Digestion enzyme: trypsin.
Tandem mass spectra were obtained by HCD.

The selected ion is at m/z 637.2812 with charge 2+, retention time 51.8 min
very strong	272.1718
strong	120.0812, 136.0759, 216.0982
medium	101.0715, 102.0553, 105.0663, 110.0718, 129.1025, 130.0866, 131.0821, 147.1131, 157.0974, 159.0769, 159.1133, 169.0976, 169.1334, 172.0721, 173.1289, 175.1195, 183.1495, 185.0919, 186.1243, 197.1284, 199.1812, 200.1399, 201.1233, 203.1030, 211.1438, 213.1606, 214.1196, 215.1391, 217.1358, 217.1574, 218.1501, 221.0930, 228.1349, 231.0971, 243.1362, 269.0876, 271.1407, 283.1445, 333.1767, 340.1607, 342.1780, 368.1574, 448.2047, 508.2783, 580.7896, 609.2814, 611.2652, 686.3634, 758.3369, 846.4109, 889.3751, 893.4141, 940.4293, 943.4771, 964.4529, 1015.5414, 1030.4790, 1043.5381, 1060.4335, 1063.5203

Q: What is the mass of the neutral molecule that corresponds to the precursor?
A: 1272.548 Da, calculated as (m/z − 1.00728) × 2.

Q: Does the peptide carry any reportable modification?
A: No modification to report.

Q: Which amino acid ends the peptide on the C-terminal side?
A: It is lysine (K).

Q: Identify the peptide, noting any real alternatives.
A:
#1 GGVGNMFYDDAK - 99%

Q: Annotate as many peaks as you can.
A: y1 +K (147.1131), y2 +A (218.1501), y3 +D (333.1767), y4 +D (448.2047), y5 +Y (611.2652), y6 +F (758.3369), y7 +M (889.3751), y9 +GN (1060.4335), b3 +GGV (214.1196), b4 +G (271.1407), y1-H2O (129.1025), y1-NH3 (130.0866), y2-H2O (200.1399), y2-NH3 (201.1233), b5-NH3 (368.1574), a3 (186.1243), immonium F (120.0812), immonium Y (136.0759)

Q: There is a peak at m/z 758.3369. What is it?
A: m/z 758.3369 is assigned as y6, that is, the last 6 residues (FYDDAK), charge 1+.

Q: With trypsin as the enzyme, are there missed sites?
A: None.

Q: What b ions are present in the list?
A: b3 and b4.